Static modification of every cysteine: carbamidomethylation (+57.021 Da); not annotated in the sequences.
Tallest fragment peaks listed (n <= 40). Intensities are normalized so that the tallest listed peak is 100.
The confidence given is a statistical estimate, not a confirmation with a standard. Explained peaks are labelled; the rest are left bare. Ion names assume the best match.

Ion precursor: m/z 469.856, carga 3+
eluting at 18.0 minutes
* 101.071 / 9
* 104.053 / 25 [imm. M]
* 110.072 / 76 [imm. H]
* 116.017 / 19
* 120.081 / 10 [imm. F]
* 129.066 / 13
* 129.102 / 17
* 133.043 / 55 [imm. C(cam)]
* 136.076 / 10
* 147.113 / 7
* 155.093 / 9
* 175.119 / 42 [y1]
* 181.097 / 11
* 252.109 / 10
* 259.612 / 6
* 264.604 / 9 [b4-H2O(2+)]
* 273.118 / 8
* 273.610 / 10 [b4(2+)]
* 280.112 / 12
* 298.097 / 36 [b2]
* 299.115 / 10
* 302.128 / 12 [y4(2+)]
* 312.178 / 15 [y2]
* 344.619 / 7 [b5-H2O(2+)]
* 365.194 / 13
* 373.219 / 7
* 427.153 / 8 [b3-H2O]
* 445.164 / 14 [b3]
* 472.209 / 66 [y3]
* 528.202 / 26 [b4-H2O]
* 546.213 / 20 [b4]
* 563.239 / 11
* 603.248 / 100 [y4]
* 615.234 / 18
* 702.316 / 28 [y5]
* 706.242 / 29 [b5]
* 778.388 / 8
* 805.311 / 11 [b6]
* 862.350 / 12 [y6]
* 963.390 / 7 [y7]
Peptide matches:
#1 HCFTCVMCHR [0.99]
Modified residues: only the fixed ones; Chemical formula: C56H86N20O15S4; Theoretical neutral mass: 1406.5464 Da; Source protein: Lipoma-preferred partner (LPP, Q93052); Observed mass: 1406.546 Da; Order not shown by the fragments: H1-C2

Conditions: The analysed material came from Homo sapiens. Conditions of this sample: run type: fraction series; strain: Hep3B; material: cells; health: hepatocellular carcinoma; method: Q Exactive, data-dependent LC-MS/MS; fraction: fraction 9. How were the ions fragmented? By HCD.